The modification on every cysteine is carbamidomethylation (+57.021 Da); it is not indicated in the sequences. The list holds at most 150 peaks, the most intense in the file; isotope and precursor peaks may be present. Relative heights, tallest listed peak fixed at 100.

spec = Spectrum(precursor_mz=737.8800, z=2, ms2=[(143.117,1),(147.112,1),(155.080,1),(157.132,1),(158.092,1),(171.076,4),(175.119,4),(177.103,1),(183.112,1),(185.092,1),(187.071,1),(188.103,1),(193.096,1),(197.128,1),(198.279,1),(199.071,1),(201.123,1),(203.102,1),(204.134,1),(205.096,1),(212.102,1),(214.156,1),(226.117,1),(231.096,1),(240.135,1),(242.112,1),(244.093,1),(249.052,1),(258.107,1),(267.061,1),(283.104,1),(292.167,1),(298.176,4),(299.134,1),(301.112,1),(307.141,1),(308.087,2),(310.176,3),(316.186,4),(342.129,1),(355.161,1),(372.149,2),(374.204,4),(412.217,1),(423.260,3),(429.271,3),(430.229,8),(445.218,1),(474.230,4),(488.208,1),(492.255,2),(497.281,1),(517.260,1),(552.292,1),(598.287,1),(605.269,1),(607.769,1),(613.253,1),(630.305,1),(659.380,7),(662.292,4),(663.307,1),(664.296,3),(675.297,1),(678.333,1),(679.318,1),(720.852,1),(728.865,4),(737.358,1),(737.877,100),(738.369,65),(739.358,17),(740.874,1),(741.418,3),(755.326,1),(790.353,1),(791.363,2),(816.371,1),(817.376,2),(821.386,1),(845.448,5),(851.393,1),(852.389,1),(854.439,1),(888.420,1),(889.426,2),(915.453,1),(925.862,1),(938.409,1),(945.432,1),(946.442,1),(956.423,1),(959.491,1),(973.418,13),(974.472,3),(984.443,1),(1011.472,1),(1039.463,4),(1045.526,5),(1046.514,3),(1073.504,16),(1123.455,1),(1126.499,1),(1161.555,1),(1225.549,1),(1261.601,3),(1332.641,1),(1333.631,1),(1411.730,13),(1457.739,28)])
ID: K[+14.0157]ATDAEADVASLNR [0.90]
Mods: methylation on K1
Chemical formula: C60H103N19O24
Theoretical neutral mass: 1473.7423 Da
Bond coverage: 9 of 13
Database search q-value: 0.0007
Order not fixed by the main ion series: T3-D4, A7-D8, A10-S11, L12-N13
Peak identities:
ion	m/z
y1	175.119
y6	659.380
y8	845.448
y9	974.472
y10	1045.526
y12	1261.601
y13	1332.641
b2	214.156
b4	430.229
b6	630.305
b8	816.371
b9	915.453
b11	1073.504
y1-NH3	158.092
b2-NH3	197.128
b3-NH3	298.176
b4-H2O	412.217
p-H2O²⁺	728.865
p²⁺	737.877

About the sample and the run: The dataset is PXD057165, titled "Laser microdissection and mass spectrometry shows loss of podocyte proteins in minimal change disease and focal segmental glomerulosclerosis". Taxon: Homo sapiens. Peptides were produced with trypsin as the protease. The data come from Q Exactive.